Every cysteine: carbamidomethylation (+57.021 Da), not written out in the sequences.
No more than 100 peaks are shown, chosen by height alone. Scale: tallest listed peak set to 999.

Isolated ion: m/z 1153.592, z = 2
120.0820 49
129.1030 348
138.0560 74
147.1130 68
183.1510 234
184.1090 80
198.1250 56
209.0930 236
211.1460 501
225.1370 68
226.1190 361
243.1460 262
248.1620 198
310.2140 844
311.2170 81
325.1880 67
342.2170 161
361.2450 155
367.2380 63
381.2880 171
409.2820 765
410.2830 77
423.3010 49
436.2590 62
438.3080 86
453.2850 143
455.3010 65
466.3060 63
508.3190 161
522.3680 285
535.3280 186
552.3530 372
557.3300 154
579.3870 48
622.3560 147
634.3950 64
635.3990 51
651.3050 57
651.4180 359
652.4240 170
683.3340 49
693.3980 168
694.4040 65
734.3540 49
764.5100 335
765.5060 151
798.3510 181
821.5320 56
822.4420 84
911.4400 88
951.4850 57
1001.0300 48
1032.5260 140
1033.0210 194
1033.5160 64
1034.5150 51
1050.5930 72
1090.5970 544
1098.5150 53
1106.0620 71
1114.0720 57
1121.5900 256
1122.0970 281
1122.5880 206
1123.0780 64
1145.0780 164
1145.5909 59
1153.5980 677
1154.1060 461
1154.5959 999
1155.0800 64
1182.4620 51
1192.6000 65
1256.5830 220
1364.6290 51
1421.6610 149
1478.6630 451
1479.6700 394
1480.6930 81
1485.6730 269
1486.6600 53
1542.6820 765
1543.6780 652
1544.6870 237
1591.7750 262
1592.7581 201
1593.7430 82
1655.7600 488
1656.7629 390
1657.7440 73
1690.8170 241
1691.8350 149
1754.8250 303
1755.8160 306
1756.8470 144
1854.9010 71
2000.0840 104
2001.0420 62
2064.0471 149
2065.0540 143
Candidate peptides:
- NKPLVVIGGGDSAM(ox)EEANFLTK [99%]
Formula: C100H164N26O34S
Calculated mass: 2305.1624 Da
Share of listed intensity explained: 69%
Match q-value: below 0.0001
Assigned peaks:
imm. F: 120.08
y1-H2O: 129.10
y1: 147.11
int PL-CO: 183.15
int PL: 211.15
b2-H2O: 225.14
b2-NH3: 226.12
b2: 243.15
y2: 248.16
int PLV: 310.21
int PLV isotope: 311.22
y3: 361.25
int PLVV: 409.28
int PLVV isotope: 410.28
b4-NH3: 436.26
int KPLV: 438.31
b4: 453.29
y4: 508.32
int PLVVI: 522.37
b5-NH3: 535.33
b5: 552.35
int PLVVIG: 579.39
y5: 622.36
b6-NH3: 634.40
b6-NH3 isotope: 635.40
b6: 651.42
b6 isotope: 652.42
y6: 693.40
y6 isotope: 694.40
b15-NH3++: 734.35
b7: 764.51
b8: 821.53
y7: 822.44
y8: 951.49
y20++: 1032.53
y20++ isotope: 1033.02
y20++ 2nd isotope: 1033.52
y9-CH4SO: 1034.52
b11: 1050.59
y9: 1098.52
precursor-CH4SO++: 1121.59
precursor-CH4SO++ isotope: 1122.10
precursor-NH3++: 1145.08
precursor++: 1153.60
precursor++ isotope: 1154.11
y11: 1256.58
y14-CH4SO: 1421.66
y14: 1485.67
y15: 1542.68
y15 isotope: 1543.68
y15 2nd isotope: 1544.69
y16-CH4SO: 1591.78
y16: 1655.76
y16 isotope: 1656.76
y17: 1754.83
y17 isotope: 1755.82
y20: 2064.05
y20 isotope: 2065.05

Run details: Organism(s): Arabidopsis thaliana. Experimental condition: strain: Col-0; genotype: wild type; material: seedlings (cotyledons); treatment: lincomycin; time: 6 days after sowing; extract: soluble protein fraction. Protease: trypsin. The instrument in this experiment was Q Exactive.